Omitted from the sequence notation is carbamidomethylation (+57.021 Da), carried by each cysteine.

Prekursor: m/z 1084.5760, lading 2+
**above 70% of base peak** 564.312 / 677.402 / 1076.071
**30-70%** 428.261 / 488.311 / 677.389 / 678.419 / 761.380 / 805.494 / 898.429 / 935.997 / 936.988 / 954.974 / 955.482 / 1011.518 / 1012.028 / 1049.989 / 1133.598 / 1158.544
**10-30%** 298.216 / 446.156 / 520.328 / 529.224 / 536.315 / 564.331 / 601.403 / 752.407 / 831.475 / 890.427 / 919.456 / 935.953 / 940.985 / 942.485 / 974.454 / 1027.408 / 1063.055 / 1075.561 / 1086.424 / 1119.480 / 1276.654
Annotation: 298.22 is b3, 488.31 is y4, 536.32 is a5, 564.31 is b5, 601.40 is y5, 677.40 is b6, 805.49 is b7, 831.48 is y7, 898.43 is b16++, 954.97 is b17++, 955.48 is b17++ 13C, 1011.52 is b18++, 1012.03 is b18++ 13C, 1075.56 is prec-H2O++, 1076.07 is prec-NH3++, 1133.60 is y10
Peptide candidates:
1. IAIEHIKDDTNSTELDLIK (0.99)
Chemical formula: C94H158N24O34 | Matched intensity: 49% | Bonds covered: 11 of 18 | Residues whose order the peaks leave open: I1-I3, E4-H5, T10-S12, T13-E14

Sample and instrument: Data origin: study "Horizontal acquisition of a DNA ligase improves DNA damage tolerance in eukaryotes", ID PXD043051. This one is from Adineta vaga. Digestion of the proteins employed trypsin. Source instrument: timsTOF Pro.